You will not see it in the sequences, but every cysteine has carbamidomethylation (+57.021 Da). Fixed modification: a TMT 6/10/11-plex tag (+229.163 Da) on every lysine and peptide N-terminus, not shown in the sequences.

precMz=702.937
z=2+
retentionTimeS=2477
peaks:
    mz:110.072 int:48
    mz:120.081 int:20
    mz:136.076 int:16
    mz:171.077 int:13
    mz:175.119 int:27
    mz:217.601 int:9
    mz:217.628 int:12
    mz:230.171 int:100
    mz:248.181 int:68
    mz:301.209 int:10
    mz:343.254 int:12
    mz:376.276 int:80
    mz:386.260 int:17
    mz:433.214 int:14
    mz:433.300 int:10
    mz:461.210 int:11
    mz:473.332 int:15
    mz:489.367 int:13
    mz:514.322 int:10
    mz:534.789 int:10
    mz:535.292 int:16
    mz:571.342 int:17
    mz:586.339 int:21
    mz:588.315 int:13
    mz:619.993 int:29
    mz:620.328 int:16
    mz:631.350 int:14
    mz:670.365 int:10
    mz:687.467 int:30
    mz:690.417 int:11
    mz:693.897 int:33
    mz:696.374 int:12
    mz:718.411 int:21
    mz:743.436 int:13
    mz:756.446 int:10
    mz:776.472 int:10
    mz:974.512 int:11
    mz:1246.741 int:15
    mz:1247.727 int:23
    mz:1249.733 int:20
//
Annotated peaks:
- y1 +K, 376.276
- y2 +I, 489.367
- y4 +PT, 687.467
- b2 +GV, 386.260
- b3 +Q, 514.322
- b4 +G, 571.342
- b5 +F, 718.411
- a5, 690.417
- F immonium, 120.081
- intact tag, 230.171
Best candidate: GVQGFPTIK
Probability: 99%
Molecular formula: C60[13C]8H111N13[15N]2O16
Share of listed intensity explained: 37%
Cleavages seen: 6 of 8
Measured neutral mass: 1403.859 Da

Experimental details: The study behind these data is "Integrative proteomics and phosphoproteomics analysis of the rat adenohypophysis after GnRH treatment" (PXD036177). The sample was prepared from Rattus norvegicus. Conditions of this sample: material: adenohypophysis; multiplexed conditions: negative control and GnRH (gonadorelin) treated. Proteolysis was carried out with trypsin. Instrument and fragmentation method: Q Exactive HF, HCD.